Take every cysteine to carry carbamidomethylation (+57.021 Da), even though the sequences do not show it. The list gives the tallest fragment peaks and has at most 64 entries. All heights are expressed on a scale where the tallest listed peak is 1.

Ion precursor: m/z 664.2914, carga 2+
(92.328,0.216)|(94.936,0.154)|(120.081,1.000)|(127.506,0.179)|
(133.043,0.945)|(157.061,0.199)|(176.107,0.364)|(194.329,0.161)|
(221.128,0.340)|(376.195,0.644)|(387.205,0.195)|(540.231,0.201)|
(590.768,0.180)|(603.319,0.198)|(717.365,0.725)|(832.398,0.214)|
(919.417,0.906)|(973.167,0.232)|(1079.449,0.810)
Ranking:
- FTCSDNQVNSR [confident, 99%]
Mass error: +4.5 ppm; From protein: Cation-independent mannose-6-phosphate receptor (Igf2r, Q07113); Location: 1467-1477; Organism: Mus musculus; Precursor neutral mass: 1326.568 Da; Stretches of unproven order: F1-T2, Q7-V8, N9-R11
Assignments:
(92.328,0.216) ?|(94.936,0.154) ?|(120.081,1.000) immonium F|(127.506,0.179) ?|
(133.043,0.945) immonium C(cam)|(157.061,0.199) ?|(176.107,0.364) ?|(194.329,0.161) ?|
(221.128,0.340) a2|(376.195,0.644) y3|(387.205,0.195) ?|(540.231,0.201) y9^2+|
(590.768,0.180) ?|(603.319,0.198) y5|(717.365,0.725) y6|(832.398,0.214) y7|
(919.417,0.906) y8|(973.167,0.232) ?|(1079.449,0.810) y9

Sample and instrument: This sample is of Mus musculus origin. Proteolytic enzyme: trypsin. Spectra were recorded on Q Exactive using HCD fragmentation.